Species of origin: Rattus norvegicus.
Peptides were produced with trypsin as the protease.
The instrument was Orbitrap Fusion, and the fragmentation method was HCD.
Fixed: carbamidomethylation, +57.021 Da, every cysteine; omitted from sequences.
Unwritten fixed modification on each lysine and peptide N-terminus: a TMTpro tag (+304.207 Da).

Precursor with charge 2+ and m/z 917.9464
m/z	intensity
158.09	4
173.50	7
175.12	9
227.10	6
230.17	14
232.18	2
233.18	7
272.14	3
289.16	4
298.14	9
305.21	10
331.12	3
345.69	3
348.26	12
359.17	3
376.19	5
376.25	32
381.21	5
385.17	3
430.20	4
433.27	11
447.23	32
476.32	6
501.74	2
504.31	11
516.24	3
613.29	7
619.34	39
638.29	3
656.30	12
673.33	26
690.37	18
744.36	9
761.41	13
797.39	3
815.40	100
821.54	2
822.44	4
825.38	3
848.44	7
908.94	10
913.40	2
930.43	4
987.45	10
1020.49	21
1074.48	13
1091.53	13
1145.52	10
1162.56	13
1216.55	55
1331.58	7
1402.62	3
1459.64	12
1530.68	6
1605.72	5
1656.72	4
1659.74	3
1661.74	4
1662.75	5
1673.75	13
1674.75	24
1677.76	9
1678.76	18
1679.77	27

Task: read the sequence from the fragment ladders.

The precursor ion (m/z 917.9464, charge 2+) has a neutral mass of 1833.878 Da.

Reading the y ions from the C-terminus, with water plus a proton (19.018) as the start:
y1 175.12: +156.10 = R
y? 289.16: +114.04 = possibly N, or G + G
y? 376.19: +87.03 = S
y? 447.23: +71.04 = A
y? 673.33: +226.10 = a gap, perhaps E + P
y? 744.36: +71.03 = A
y? 815.40: +71.04 = A
y? 930.43: +115.03 = D
y? 987.45: +57.02 = G
y? 1074.48: +87.03 = S
y? 1145.52: +71.04 = A
y? 1216.55: +71.03 = A
y? 1331.58: +115.03 = D
y? 1402.62: +71.04 = A
y? 1459.64: +57.02 = G
Last y ion to MH+: 375.25 = A with the terminal +304.21

We read the b series from the N-terminus, starting from a proton (1.007):
b1 376.25: +375.24 = A with the terminal +304.21
b2 433.27: +57.02 = G
b3 504.31: +71.04 = A
b4 619.34: +115.03 = D
b5 690.37: +71.03 = A
b6 761.41: +71.04 = A
b7 848.44: +87.03 = S
b9 1020.49: +172.05 = a gap, perhaps D + G
b10 1091.53: +71.04 = A
b11 1162.56: +71.03 = A

Result: AGADAASGDAA(226.10 Da)AS(114.04 Da)R, incomplete where a mass is shown.

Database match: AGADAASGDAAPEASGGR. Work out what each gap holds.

Gap 226.10 -> PE (226.095)
Gap 114.04 -> GG (114.043)
The peptide's calculated mass is 1833.878 Da.

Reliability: near certain
Explained peaks: 815.40 (y9), 1216.55 (y14), 619.34 (b4), 447.23 (y5), 376.25 (b1), 673.33 (y7), 1020.49 (b9), 690.37 (b5), 761.41 (b6), 1074.48 (y12), 1162.56 (b11), 1091.53 (b10), 1459.64 (y17), 656.30 (y7-NH3), 348.26 (a1), 433.27 (b2), 504.31 (b3), 1145.52 (y13), 908.94 (precursor-H2O^2+), 305.21 (whole tag), 987.45 (y11), 744.36 (y8), 298.14 (APE internal), 175.12 (y1), 1331.58 (y15), 848.44 (b7), 476.32 (a3), 227.10 (PE internal), 376.19 (y4), 158.09 (y1-NH3), 930.43 (y10), 430.20 (y5-NH3), 289.16 (y3), 359.17 (y4-NH3), 385.17 (PEAS internal), 797.39 (y9-H2O), 272.14 (y3-NH3), 331.12 (ASGD internal), 1402.62 (y16), 913.40 (y10-NH3)